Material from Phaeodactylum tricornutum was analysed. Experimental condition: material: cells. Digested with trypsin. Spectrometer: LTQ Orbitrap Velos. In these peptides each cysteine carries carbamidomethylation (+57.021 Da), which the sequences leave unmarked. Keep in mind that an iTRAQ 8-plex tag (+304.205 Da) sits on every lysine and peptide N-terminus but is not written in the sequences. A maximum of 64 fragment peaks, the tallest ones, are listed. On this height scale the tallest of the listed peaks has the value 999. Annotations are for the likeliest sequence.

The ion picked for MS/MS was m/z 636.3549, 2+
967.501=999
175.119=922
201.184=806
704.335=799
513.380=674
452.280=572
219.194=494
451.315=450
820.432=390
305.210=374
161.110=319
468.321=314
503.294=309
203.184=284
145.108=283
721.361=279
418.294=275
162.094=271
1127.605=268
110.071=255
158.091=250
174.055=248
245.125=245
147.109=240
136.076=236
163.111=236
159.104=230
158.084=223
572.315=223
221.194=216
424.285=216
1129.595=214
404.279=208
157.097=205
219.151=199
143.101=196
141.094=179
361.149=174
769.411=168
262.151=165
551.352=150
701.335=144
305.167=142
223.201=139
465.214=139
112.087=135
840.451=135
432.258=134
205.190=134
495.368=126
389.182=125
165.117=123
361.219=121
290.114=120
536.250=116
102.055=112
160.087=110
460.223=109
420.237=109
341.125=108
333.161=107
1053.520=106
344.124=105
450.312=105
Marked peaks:
mz,ion
112.087,imm(R-NH3)
158.091,y1-NH3
175.119,y1
245.125,y2-NH3
262.151,y2
305.210,whole tag
361.149,internal-W(+31.99)AA
361.219,y3
389.182,internal-VW(+31.99)A
424.285,a1
432.258,y4
452.280,b1
503.294,y5
551.352,b2
704.335,y6-NH3
721.361,y6
769.411,b3
820.432,y7
840.451,b4
Proposed peptides:
#1 FVW(+31.99)AAVSR (fairly confident, 90%)
Modifications: dioxidation on W3
Mass error: -1.9 ppm
Cleavages seen: 7 of 7